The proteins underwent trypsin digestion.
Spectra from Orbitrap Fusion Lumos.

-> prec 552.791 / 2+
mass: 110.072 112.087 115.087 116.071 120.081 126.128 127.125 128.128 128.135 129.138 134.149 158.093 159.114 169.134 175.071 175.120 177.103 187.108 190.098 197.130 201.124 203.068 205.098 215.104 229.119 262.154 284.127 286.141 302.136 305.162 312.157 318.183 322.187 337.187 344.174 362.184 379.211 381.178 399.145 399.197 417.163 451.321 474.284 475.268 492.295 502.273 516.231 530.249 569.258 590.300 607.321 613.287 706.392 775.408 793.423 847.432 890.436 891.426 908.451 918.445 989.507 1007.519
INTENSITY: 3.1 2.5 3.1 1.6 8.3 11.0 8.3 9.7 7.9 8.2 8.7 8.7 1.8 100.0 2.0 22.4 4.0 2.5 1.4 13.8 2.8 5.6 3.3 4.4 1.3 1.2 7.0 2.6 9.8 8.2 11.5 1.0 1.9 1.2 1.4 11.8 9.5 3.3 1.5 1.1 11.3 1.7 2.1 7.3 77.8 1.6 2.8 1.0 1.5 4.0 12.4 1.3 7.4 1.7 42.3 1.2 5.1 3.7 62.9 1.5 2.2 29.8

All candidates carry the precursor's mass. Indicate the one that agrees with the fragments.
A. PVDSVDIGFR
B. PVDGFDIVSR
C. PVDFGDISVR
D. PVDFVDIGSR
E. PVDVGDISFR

Answer: A (PVDSVDIGFR). How many b and y ions match? 12 for A, 7 for B, 6 for C, 7 for D and 7 for E.

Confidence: 99%
Explained peaks:
* 175.120 = y1
* 322.187 = y2
* 379.211 = y3
* 492.295 = y4
* 607.321 = y5
* 706.392 = y6
* 793.423 = y7
* 908.451 = y8
* 1007.519 = y9
* 197.130 = b2
* 312.157 = b3
* 613.287 = b6
* 158.093 = y1-NH3
* 305.162 = y2-NH3
* 362.184 = y3-NH3
* 474.284 = y4-H2O
* 475.268 = y4-NH3
* 590.300 = y5-NH3
* 775.408 = y7-H2O
* 890.436 = y8-H2O
* 891.426 = y8-NH3
* 989.507 = y9-H2O
* 381.178 = b4-H2O
* 169.134 = a2
* 159.114 = internal SV-CO
* 175.071 = internal DS-CO
* 177.103 = internal GF-CO
* 187.108 = internal SV
* 201.124 = internal DI-CO
* 203.068 = internal DS
* 205.098 = internal GF
* 215.104 = internal VD
* 229.119 = internal DI
* 284.127 = internal VDS-H2O
* 286.141 = internal DIG
* 302.136 = internal VDS
* 318.183 = internal IGF
* 417.163 = internal DSVD
* 112.087 = imm(R-NH3)
* 120.081 = imm(F)